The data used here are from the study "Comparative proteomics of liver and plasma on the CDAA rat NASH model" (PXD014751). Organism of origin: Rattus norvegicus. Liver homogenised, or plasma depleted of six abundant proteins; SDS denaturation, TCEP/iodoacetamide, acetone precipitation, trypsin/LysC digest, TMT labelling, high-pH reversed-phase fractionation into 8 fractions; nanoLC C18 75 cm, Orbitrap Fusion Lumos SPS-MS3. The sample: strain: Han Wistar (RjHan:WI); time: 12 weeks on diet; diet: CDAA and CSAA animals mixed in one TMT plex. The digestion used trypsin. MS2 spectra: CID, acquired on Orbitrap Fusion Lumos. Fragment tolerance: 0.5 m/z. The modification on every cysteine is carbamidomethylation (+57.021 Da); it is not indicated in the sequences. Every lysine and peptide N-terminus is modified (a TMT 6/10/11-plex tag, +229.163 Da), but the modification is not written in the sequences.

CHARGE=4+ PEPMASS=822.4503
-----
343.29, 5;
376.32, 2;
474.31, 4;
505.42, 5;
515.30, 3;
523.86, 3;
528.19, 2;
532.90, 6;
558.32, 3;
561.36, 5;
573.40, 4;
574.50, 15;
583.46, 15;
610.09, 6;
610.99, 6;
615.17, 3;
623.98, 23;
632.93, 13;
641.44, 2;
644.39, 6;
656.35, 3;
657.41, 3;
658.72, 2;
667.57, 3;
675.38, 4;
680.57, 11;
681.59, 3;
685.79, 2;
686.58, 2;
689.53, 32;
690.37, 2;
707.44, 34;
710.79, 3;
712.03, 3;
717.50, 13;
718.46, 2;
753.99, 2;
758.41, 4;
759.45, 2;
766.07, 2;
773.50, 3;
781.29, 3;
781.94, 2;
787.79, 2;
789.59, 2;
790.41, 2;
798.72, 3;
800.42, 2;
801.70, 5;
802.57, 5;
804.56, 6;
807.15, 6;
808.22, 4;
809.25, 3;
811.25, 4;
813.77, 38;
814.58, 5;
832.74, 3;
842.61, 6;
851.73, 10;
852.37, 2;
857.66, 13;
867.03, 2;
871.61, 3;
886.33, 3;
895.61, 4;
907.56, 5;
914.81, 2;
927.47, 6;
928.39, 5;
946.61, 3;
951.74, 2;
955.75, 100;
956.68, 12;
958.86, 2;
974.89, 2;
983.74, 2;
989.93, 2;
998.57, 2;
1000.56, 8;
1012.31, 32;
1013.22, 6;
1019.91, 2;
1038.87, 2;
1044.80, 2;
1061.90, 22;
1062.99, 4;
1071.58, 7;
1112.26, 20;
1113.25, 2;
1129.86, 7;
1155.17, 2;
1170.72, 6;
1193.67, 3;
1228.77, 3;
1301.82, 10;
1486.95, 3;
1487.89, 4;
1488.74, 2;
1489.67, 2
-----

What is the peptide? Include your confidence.
#1 TFAYTNHTVLPEALERWPVDLVEK - almost certain

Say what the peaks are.
ion	m/z
y14^2	955.75
b10^2	689.53
y15^2	1012.31
b9-H2O^2	623.98
y16^2	1061.90
y17^2	1112.26
b8-H2O^2	574.50
b8^2	583.46
y4	717.50
b20^3	857.66
b9^2	632.93
b10-H2O^2	680.57
y12^2	842.61
b6	927.47
y2	505.42
y1	376.32
y4 iso1	718.46